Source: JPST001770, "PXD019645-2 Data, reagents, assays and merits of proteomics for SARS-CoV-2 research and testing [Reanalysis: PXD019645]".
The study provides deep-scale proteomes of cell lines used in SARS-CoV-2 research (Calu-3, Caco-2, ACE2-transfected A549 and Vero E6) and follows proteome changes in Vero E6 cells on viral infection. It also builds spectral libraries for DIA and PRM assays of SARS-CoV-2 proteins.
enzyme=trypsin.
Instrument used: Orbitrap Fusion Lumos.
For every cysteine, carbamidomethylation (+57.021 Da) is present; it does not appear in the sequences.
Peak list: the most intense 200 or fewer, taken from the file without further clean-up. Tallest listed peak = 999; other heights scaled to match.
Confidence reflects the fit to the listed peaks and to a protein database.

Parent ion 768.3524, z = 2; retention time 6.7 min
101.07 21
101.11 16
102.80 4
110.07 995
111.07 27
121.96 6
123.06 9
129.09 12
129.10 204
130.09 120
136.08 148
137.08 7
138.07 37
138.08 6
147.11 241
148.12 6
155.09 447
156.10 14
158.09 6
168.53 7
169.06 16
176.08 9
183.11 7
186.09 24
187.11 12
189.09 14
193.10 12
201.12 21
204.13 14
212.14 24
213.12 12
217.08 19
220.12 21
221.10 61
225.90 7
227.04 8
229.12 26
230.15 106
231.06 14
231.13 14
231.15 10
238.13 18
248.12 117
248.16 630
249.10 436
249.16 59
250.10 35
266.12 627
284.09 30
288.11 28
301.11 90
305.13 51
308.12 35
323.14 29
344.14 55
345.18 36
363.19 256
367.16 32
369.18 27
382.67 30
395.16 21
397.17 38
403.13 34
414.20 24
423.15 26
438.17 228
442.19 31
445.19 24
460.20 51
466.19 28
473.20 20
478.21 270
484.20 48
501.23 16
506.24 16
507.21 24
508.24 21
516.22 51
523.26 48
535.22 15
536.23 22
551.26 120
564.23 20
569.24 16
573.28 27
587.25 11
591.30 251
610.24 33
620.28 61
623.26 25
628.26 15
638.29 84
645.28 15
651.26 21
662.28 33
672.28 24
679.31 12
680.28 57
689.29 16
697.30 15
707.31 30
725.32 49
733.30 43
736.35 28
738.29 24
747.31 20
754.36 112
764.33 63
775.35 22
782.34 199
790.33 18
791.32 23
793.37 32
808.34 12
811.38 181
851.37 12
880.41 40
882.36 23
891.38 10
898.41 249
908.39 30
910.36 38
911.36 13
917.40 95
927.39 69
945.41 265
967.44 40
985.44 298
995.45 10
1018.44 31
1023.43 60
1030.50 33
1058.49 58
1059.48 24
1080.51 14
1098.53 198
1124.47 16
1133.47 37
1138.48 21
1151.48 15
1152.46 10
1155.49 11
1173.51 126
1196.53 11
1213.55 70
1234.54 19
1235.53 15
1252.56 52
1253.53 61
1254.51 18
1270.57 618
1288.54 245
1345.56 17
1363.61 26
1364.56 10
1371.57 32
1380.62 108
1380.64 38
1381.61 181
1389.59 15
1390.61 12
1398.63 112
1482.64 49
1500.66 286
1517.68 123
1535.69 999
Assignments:
m/z 147.11: y1 +K
m/z 248.16: y2 +T
m/z 363.19: y3 +D
m/z 478.21: y4 +D
m/z 591.30: y5 +L
m/z 754.36: y6 +Y
m/z 811.38: y7 +G
m/z 898.41: y8 +S
m/z 985.44: y9 +S
m/z 1098.53: y10 +L
m/z 1213.55: y11 +D
m/z 1270.57: y12 +G
m/z 1398.63: y13 +Q
m/z 266.12: b2 +HQ
m/z 323.14: b3 +G
m/z 438.17: b4 +D
m/z 551.26: b5 +L
m/z 638.29: b6 +S
m/z 725.32: b7 +S
m/z 782.34: b8 +G
m/z 945.41: b9 +Y
m/z 473.20: b9++
m/z 1058.49: b10 +L
m/z 1173.51: b11 +D
m/z 1288.54: b12 +D
m/z 1389.59: b13 +T
m/z 129.10: y1-H2O
m/z 130.09: y1-NH3
m/z 230.15: y2-H2O
m/z 231.13: y2-NH3
m/z 345.18: y3-H2O
m/z 460.20: y4-H2O
m/z 573.28: y5-H2O
m/z 736.35: y6-H2O
m/z 793.37: y7-H2O
m/z 880.41: y8-H2O
m/z 967.44: y9-H2O
m/z 1196.53: y11-NH3
m/z 1252.56: y12-H2O
m/z 1380.62: y13-H2O
m/z 1381.61: y13-NH3
m/z 248.12: b2-H2O
m/z 249.10: b2-NH3
m/z 305.13: b3-H2O
m/z 620.28: b6-H2O
m/z 707.31: b7-H2O
m/z 764.33: b8-H2O
m/z 382.67: b8-H2O++
m/z 927.39: b9-H2O
m/z 1371.57: b13-H2O
m/z 238.13: a2
m/z 523.26: a5
m/z 917.40: a9
m/z 1030.50: a10
m/z 1535.69: prec
m/z 158.09: QG-CO internal
m/z 183.11: LS-H2O internal
m/z 186.09: QG internal
m/z 189.09: DT-CO internal
m/z 201.12: LS internal
m/z 217.08: DT internal
m/z 229.12: DL internal
m/z 231.06: DD internal
m/z 301.11: QGD internal
m/z 308.12: SGY internal
m/z 344.14: LDD internal
m/z 395.16: SSGY internal
m/z 414.20: QGDL internal
m/z 445.19: LDDT internal
m/z 507.21: YLDD internal
m/z 101.07: Imm-Q
m/z 101.11: Imm-K
m/z 110.07: Imm-H
m/z 136.08: Imm-Y
m/z 111.07: Imm-H 13C
m/z 137.08: Imm-Y 13C
m/z 148.12: y1 13C
m/z 231.15: y2-H2O 13C
m/z 249.16: y2 13C
m/z 250.10: b2-NH3 13C
Ranked matches:
#1 HQGDLSSGYLDDTK, probability 99%
Mods: none
Theoretical neutral mass: 1534.6900 Da
Explained intensity: 79%
Residues the ladder does not order: none